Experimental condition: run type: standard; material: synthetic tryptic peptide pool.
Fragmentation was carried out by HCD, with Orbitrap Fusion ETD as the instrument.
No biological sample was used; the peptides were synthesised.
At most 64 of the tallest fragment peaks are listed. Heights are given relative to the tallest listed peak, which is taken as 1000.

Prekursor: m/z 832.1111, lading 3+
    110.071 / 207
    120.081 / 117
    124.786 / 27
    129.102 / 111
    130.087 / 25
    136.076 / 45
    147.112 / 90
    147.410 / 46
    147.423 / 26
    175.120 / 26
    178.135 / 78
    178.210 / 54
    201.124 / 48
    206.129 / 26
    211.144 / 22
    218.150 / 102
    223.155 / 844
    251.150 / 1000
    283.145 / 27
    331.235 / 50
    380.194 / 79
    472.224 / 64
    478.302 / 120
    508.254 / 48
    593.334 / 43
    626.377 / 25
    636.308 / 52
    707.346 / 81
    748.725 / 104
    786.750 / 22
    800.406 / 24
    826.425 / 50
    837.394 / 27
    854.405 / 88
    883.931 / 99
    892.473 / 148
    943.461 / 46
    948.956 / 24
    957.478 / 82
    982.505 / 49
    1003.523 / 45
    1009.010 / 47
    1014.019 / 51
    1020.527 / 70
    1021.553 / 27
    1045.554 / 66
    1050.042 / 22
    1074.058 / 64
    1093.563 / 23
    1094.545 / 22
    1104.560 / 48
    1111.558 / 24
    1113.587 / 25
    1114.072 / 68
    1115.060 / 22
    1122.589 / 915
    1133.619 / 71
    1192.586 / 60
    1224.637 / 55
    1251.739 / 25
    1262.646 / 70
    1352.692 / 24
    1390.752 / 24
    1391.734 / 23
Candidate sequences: {"HLPGPQQQAFKELQGLEDFIAK": "almost certain, 99%"}
Modifications: none; Chemical formula: C114H176N30O33; Monoisotopic mass: 2493.3016 Da; Precursor error: +4.0 ppm; Observed mass: 2493.311 Da
Peak identities:
    110.071 / 207 [imm(H)]
    120.081 / 117 [imm(F)]
    124.786 / 27 [?]
    129.102 / 111 [y(1)-18]
    130.087 / 25 [y(1)-17]
    136.076 / 45 [?]
    147.112 / 90 [y(1)]
    147.410 / 46 [?]
    147.423 / 26 [?]
    175.120 / 26 [?]
    178.135 / 78 [?]
    178.210 / 54 [?]
    201.124 / 48 [y(2)-17]
    206.129 / 26 [?]
    211.144 / 22 [int. LP]
    218.150 / 102 [y(2)]
    223.155 / 844 [a(2)]
    251.150 / 1000 [b(2)]
    283.145 / 27 [int. GPQ]
    331.235 / 50 [y(3)]
    380.194 / 79 [int. PGPQ]
    472.224 / 64 [?]
    478.302 / 120 [y(4)]
    508.254 / 48 [int. PGPQQ]
    593.334 / 43 [y(5)]
    626.377 / 25 [?]
    636.308 / 52 [int. PGPQQQ]
    707.346 / 81 [?]
    748.725 / 104 [y(20)^3+]
    786.750 / 22 [?]
    800.406 / 24 [?]
    826.425 / 50 [p-17^3+]
    837.394 / 27 [?]
    854.405 / 88 [?]
    883.931 / 99 [?]
    892.473 / 148 [y(8)]
    943.461 / 46 [?]
    948.956 / 24 [?]
    957.478 / 82 [b(9)]
    982.505 / 49 [?]
    1003.523 / 45 [y(9)-17]
    1009.010 / 47 [b(18)^2+]
    1014.019 / 51 [?]
    1020.527 / 70 [y(9)]
    1021.553 / 27 [?]
    1045.554 / 66 [y(18)^2+]
    1050.042 / 22 [?]
    1074.058 / 64 [y(19)^2+]
    1093.563 / 23 [?]
    1094.545 / 22 [?]
    1104.560 / 48 [b(10)]
    1111.558 / 24 [?]
    1113.587 / 25 [y(20)-18^2+]
    1114.072 / 68 [y(20)-17^2+]
    1115.060 / 22 [?]
    1122.589 / 915 [y(20)^2+]
    1133.619 / 71 [y(10)]
    1192.586 / 60 [?]
    1224.637 / 55 [?]
    1251.739 / 25 [?]
    1262.646 / 70 [y(11)]
    1352.692 / 24 [?]
    1390.752 / 24 [y(12)]
    1391.734 / 23 [y(12) iso1]